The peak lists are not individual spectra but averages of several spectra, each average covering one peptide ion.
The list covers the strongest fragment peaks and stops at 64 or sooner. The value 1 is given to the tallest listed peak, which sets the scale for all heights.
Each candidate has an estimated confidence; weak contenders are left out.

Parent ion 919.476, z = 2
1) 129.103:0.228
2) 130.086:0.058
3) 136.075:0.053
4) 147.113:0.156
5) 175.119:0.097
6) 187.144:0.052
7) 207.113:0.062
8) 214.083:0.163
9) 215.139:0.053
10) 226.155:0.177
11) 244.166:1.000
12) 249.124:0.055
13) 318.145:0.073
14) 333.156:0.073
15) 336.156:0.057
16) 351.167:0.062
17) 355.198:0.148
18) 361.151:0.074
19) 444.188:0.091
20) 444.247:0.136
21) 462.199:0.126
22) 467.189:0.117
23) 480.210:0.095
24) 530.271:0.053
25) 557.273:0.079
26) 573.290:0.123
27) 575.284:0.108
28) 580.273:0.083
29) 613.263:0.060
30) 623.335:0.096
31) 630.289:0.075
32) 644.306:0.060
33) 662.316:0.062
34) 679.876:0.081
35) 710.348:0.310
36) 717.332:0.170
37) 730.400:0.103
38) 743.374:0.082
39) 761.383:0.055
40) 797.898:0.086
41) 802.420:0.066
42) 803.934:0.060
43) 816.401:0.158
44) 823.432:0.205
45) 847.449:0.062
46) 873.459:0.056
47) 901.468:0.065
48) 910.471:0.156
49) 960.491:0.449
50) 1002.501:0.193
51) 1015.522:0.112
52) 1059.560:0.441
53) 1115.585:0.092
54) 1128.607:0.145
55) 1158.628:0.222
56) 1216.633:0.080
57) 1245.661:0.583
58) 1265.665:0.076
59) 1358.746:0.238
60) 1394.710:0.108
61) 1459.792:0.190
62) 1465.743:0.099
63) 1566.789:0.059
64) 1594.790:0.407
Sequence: GSSFTLSVVHLHEAEPK
Certainty: confident, 99%
PTMs: none; Molecular formula: C82H128N22O26; Monoisotopic mass: 1836.9370 Da; Explained intensity: 80%; Bonds covered: 15 of 16; Protein's organism: Escherichia coli
Annotation: 147.113 = y1; 244.166 = y2; 444.247 = y4; 573.290 = y5; 710.348 = y6; 823.432 = y7; 960.491 = y8; 1059.560 = y9; 1158.628 = y10; 1245.661 = y11; 623.335 = y11++; 1358.746 = y12; 679.876 = y12++; 1459.792 = y13; 730.400 = y13++; 803.934 = y14++; 847.449 = y15++; 480.210 = b5; 1015.522 = b10; 1128.607 = b11; 1265.665 = b12; 1394.710 = b13; 1465.743 = b14; 1594.790 = b15; 797.898 = b15++; 129.103 = y1-H2O; 130.086 = y1-NH3; 226.155 = y2-H2O; 355.198 = y3-H2O; 214.083 = b3-H2O; 361.151 = b4-H2O; 462.199 = b5-H2O; 575.284 = b6-H2O; 662.316 = b7-H2O; 761.383 = b8-H2O; 1566.789 = a15; 910.471 = precursor-H2O++; 187.144 = int TL-CO; 215.139 = int TL; 249.124 = int FT; 318.145 = int SFT-H2O; 336.156 = int SFT; 467.189 = int HEAE

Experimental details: Sample source (organism): Escherichia coli. These are HCD spectra.